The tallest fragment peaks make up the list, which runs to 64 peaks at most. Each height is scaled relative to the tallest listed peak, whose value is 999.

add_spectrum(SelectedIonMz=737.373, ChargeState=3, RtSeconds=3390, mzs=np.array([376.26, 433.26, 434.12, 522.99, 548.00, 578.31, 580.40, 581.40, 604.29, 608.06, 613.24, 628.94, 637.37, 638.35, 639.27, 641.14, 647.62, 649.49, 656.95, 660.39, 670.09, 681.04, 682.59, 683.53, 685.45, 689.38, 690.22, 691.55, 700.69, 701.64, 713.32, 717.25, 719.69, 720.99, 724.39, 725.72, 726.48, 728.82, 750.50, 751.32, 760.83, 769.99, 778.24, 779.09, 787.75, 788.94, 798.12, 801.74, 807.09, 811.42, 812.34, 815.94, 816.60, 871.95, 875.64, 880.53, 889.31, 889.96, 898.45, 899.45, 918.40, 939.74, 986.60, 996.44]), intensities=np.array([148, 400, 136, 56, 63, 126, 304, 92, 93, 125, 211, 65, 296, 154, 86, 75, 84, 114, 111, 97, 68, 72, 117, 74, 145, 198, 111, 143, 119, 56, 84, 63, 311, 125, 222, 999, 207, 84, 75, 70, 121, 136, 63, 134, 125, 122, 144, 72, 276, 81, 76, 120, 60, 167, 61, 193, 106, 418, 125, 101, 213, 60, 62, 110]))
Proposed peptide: LPQQSHSAFGATSSSSGFGK(+229.16)
ID confidence: 99%
Theoretical neutral mass: 2209.0966 Da
Bonds covered: 10 of 19
Protein: ATP-dependent RNA helicase DDX42 (DDX42, Q86XP3)
Residues: 31-50
Taxon: Homo sapiens
Observed mass: 2209.097 Da
Stretches of unproven order: L1-H6, S7-F9, G10-T12
What each peak is: 376.26 = y1 | 433.26 = y2 | 434.12 = y2 M+1 | 580.40 = y3 | 581.40 = y3 M+1 | 604.29 = b12-H2O^2 | 608.06 = y11^2 | 613.24 = b12^2 | 637.37 = y4 | 638.35 = y4 M+1 | 656.95 = b13^2 | 724.39 = y5 | 760.83 = y14^2 | 811.42 = y6 | 815.94 = b17^2 | 880.53 = b18-H2O^2 or y7-H2O | 889.31 = b18^2 | 898.45 = y7 | 918.40 = b19^2 | 996.44 = b9

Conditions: Source organism: Homo sapiens. Chemoproteomic target identification for a tau-aggregate clearing compound: SH-SY5Y cells were treated with photoaffinity/alkyne probe compounds with or without excess competitor compound, and probe-labelled proteins were enriched and quantified by TMT multiplexing. The study aims to find the protein targets (e.g. ER thioredoxin-domain proteins) that mediate tau aggregate clearance. Digestion: trypsin. Run on Orbitrap Fusion Lumos, fragmented with CID. Fragment m/z values are accurate only to about 0.5.